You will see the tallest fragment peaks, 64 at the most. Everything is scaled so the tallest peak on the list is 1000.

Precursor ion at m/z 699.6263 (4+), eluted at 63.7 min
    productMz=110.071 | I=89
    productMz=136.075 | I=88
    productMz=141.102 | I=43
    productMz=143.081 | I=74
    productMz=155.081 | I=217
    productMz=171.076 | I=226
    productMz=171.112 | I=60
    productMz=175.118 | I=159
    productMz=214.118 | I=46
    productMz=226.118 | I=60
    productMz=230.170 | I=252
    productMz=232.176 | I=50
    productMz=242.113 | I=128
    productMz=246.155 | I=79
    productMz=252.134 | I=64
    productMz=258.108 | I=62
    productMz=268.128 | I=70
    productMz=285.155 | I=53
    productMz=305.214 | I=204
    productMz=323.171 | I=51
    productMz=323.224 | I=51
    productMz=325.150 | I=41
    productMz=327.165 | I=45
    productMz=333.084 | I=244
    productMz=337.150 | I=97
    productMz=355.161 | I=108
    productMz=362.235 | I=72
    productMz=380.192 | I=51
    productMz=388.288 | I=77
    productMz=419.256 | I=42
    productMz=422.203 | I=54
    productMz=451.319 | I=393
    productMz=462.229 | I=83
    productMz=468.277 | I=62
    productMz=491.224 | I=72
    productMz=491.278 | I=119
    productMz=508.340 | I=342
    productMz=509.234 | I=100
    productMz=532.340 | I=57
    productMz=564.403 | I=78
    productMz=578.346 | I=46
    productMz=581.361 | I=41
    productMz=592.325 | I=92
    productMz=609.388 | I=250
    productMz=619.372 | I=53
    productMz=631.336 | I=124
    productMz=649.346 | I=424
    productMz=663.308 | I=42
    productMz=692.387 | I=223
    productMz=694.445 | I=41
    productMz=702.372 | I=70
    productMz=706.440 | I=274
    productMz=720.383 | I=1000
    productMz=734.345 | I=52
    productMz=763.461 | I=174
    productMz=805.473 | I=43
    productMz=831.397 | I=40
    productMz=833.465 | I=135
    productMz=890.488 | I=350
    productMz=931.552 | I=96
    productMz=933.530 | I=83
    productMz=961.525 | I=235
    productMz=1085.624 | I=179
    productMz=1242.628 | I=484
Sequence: (tmtpro)-GETGALGAP(ox)GAP(ox)GPPGSPGPAGPTGK(tmtpro) - unlikely, 25% or (tmtpro)-GETGALGAP(ox)GAPGPP(ox)GSPGPAGPTGK(tmtpro) - unlikely, 25% or (tmtpro)-GETGALGAPGAP(ox)GPP(ox)GSPGPAGPTGK(tmtpro) - unlikely, 20%
Precursor neutral mass: 2794.476 Da
Fragment assignments (best match):
* 143.081 = internal-P(ox)G-CO
* 155.081 = internal-GP
* 171.076 = internal-P(ox)G
* 171.112 = internal-LG
* 226.118 = internal-GPA
* 242.113 = internal-GAP(ox)
* 252.134 = internal-GPP
* 268.128 = internal-P(ox)GP
* 305.214 = cleaved tag
* 323.171 = internal-PGPA
* 327.165 = internal-AGPT
* 355.161 = internal-P(ox)GAP(ox)
* 362.235 = b1
* 380.192 = internal-PGPAG
* 422.203 = internal-P(ox)GPPG
* 451.319 = y1
* 491.278 = b2
* 508.340 = y2
* 509.234 = internal-P(ox)GAP(ox)GP
* 592.325 = b3
* 609.388 = y3
* 631.336 = b4-H2O
* 649.346 = b4
* 692.387 = a5
* 702.372 = b5-H2O
* 706.440 = y4
* 720.383 = b5
* 763.461 = y5
* 805.473 = a6
* 833.465 = b6
* 890.488 = b7
* 931.552 = y7
* 933.530 = a8
* 961.525 = b8
* 1085.624 = y9

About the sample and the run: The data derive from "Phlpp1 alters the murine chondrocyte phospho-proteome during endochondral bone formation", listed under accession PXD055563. This one is from Mus musculus. Sample details: material: chondrocytes; extract: total protein (unenriched); fraction: 12. The peptides come from proteins digested with trypsin. Acquisition was done on Orbitrap Fusion Lumos.